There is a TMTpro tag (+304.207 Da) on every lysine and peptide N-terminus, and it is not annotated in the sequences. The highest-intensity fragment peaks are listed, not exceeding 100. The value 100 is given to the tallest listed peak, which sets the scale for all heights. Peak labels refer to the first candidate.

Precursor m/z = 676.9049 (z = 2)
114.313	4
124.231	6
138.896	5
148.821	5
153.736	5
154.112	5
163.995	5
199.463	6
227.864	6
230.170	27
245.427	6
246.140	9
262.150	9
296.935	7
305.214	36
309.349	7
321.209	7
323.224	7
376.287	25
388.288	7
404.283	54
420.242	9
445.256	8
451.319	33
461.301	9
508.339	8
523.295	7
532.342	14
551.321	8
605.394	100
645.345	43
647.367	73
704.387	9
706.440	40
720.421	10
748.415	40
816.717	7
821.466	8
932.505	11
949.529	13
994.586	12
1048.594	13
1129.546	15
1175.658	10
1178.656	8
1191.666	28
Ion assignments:
- 451.319: y1 +K
- 508.339: y2 +G
- 605.394: y3 +P
- 706.440: y4 +T
- 821.466: y5 +D
- 949.529: y6 +Q
- 404.283: b1 +V
- 532.342: b2 +Q
- 647.367: b3 +D
- 748.415: b4 +T
- 932.505: y6-NH3
- 376.287: a1
- 720.421: a4
- 305.214: whole tag
ID: VQDTPGK (99%)
Modified residues: only the fixed ones
Molecular formula: C47[13C]14H103N11[15N]4O18
Precursor mass error: -0.3 ppm
Cleavages seen: 6 of 6
Source protein: Titin (Ttn, A2ASS6)
Taxon: Mus musculus
Measured neutral mass: 1351.795 Da
Residues the ladder does not order: none

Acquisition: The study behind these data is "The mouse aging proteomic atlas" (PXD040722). The sample originates from Mus musculus. Conditions of this sample: strain: C57BL/6J; genotype: wild type; mixed in run: ages 6, 15, 24 and 30 months. The digestion used trypsin. Which instrument? Orbitrap Fusion Lumos.